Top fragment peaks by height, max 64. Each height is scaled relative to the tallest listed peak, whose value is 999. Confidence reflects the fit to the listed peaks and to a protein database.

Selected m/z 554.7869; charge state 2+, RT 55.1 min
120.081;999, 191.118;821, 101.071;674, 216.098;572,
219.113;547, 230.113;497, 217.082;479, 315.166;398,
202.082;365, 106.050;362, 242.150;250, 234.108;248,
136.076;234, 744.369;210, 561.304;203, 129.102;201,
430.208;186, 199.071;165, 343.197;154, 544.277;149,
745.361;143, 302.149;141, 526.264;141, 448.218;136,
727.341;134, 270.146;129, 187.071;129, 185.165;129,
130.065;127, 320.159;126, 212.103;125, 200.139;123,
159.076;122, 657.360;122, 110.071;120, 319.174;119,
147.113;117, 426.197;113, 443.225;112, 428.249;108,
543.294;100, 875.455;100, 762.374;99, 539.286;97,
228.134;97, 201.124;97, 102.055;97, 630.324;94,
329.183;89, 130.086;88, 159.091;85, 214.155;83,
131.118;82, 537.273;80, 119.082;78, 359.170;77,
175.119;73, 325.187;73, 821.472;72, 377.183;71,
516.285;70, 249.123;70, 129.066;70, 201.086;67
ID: AFTQLSNLQS (very high, 99%)
Modified residues: none
Elemental formula: C48H77N13O17
Calculated mass: 1107.5560 Da
Precursor error: +2.9 ppm
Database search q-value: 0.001
Neutral mass: 1107.559 Da
Interpreted peaks:
ion	m/z
immonium F	120.081
a2	191.118
immonium Q	101.071
y2-H2O	216.098
b2	219.113
int TQ	230.113
y2-NH3	217.082
int LSN	315.166
int SN	202.082
y1	106.050
int QL	242.150
y2	234.108
b7-H2O	744.369
b5	561.304
b4-H2O	430.208
int TQL	343.197
b5-NH3	544.277
b7-NH3	745.361
b3-H2O	302.149
b4	448.218
b3	320.159
int TQ-H2O	212.103
int NL-CO	200.139
y4-H2O	443.225
int LSNL	428.249
b5-H2O	543.294
b8	875.455
b7	762.374
int NL	228.134
int LS	201.124
b6-H2O	630.324
y3-H2O	329.183
int QL-CO	214.155
int FTQ-H2O	359.170
int TQL-H2O	325.187
int FTQ	377.183
int FT	249.123

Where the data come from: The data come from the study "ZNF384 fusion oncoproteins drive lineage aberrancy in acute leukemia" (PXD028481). Organism: Homo sapiens. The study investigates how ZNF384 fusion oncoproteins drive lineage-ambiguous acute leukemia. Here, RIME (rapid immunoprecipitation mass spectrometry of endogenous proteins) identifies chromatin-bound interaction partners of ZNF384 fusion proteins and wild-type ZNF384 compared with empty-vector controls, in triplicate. RIME: chromatin immunoprecipitation on beads, overnight on-bead trypsin digestion plus a second 4 h digest, C18 cleanup; Dionex Ultimate 3000 UHPLC with Q Exactive, top-10 DDA HCD. The proteins were cleaved with trypsin. Instrument: Q Exactive (fragmentation by HCD).